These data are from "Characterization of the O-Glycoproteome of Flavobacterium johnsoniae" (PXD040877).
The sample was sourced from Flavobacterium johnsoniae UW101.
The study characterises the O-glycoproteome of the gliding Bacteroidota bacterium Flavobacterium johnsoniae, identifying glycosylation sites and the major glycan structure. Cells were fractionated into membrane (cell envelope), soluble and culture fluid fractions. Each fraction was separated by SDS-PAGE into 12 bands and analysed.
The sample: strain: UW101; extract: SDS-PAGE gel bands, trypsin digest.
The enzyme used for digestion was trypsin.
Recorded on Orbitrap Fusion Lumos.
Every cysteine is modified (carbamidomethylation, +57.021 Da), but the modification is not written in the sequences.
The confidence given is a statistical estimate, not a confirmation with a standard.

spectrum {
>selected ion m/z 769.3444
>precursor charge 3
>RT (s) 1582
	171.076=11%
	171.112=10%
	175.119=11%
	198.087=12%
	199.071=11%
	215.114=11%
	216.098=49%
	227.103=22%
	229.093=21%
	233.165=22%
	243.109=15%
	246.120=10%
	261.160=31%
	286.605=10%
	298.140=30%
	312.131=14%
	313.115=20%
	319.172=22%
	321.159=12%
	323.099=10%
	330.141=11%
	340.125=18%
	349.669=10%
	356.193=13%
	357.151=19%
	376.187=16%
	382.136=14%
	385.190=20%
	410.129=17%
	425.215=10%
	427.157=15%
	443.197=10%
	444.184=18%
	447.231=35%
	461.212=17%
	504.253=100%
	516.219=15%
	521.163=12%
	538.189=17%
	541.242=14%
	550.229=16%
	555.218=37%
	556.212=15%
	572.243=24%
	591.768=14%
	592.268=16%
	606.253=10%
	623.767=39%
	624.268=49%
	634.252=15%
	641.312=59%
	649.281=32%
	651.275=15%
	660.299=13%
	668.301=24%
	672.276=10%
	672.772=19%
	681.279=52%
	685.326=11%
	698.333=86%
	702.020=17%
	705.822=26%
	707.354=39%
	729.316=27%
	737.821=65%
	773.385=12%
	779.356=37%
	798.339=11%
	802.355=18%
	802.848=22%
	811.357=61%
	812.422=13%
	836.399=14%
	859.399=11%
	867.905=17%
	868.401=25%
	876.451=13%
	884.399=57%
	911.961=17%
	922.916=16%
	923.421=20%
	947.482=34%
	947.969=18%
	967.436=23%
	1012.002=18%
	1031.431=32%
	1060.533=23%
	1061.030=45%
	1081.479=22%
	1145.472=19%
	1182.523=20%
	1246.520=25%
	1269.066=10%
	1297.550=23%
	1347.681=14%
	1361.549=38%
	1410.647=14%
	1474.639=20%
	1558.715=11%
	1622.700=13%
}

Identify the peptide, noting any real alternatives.
TNNNQLFLDTNM(+15.99)DAGHGGASGR, probability 99%

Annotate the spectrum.
175.119 [y1], 319.172 [y3], 447.231 [y5], 504.253 [y6], 641.312 [y7], 321.159 [y7^2], 698.333 [y8], 349.669 [y8^2], 385.190 [y9^2], 884.399 [y10], 1031.431 [y11], 516.219 [y11^2], 1145.472 [y12], 1246.520 [y13], 623.767 [y13^2], 1361.549 [y14], 681.279 [y14^2], 1474.639 [y15], 737.821 [y15^2], 811.357 [y16^2], 216.098 [b2], 330.141 [b3], 444.184 [b4], 572.243 [b5], 685.326 [b6], 215.114 [y2-17], 376.187 [y9-18^2], 967.436 [y11-64], 1081.479 [y12-64], 1182.523 [y13-64], 591.768 [y13-64^2], 1297.550 [y14-64], 649.281 [y14-64^2], 672.276 [y14-18^2], 672.772 [y14-17^2], 705.822 [y15-64^2], 779.356 [y16-64^2], 802.355 [y16-18^2], 802.848 [y16-17^2], 922.916 [y18-18^2], 923.421 [y18-17^2], 198.087 [b2-18], 199.071 [b2-17], 312.131 [b3-18], 313.115 [b3-17], 427.157 [b4-17], 555.218 [b5-17], 668.301 [b6-17], 229.093 [int NN], 233.165 [int LF-28], 243.109 [int NQ], 261.160 [int LF], 356.193 [int NQL], 357.151 [int NNQ], 592.268 [y13-64^2 M+1], 624.268 [y13^2 M+1]